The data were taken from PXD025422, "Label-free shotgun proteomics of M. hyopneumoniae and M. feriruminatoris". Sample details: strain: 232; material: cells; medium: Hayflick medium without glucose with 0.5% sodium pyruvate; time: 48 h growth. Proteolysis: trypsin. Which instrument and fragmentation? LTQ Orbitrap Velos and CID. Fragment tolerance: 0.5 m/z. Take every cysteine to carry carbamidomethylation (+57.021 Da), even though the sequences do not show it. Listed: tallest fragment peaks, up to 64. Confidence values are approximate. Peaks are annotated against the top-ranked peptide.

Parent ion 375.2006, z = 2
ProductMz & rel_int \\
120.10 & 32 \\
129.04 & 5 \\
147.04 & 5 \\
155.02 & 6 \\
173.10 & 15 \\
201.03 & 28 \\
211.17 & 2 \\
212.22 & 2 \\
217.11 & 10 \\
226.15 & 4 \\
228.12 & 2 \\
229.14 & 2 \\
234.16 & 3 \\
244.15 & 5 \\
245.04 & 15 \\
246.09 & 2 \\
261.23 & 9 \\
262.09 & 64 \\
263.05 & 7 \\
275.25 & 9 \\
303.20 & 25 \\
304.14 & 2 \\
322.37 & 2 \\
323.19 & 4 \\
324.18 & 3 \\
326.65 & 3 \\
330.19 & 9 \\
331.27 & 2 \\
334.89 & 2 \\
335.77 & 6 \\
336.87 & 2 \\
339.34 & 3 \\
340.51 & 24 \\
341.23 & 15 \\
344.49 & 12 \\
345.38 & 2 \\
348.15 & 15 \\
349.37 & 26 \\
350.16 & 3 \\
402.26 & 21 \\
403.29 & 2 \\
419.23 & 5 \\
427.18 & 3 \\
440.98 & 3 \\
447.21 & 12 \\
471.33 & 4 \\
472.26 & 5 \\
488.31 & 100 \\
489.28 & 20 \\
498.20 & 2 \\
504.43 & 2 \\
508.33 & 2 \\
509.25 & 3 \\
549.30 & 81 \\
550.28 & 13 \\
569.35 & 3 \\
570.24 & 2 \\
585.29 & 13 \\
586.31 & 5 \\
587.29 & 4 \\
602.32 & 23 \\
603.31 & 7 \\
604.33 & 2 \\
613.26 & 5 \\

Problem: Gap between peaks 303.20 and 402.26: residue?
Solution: A residue mass of 99.07, that of valine (V), matches the observed gap of 99.06.

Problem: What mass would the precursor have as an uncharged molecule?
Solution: The expression (m/z − 1.00728) × 2 evaluates to 748.387 Da.

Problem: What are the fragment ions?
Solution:
303.20: y3
402.26: y4
549.30: y5
275.25: y5^2
201.03: b2
348.15: b3
447.21: b4
228.12: y2-H2O
330.19: b3-H2O
173.10: a2
419.23: a4
120.10: F immonium
403.29: y4 13C
550.28: y5 13C

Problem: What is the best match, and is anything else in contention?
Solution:
  AEFVGAR, probability 95%

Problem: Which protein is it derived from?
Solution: Dihydrolipoyl dehydrogenase (pdhD, Q600F1, Mesomycoplasma hyopneumoniae), residues 271 to 277.

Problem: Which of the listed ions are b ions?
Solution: b2, b3 and b4.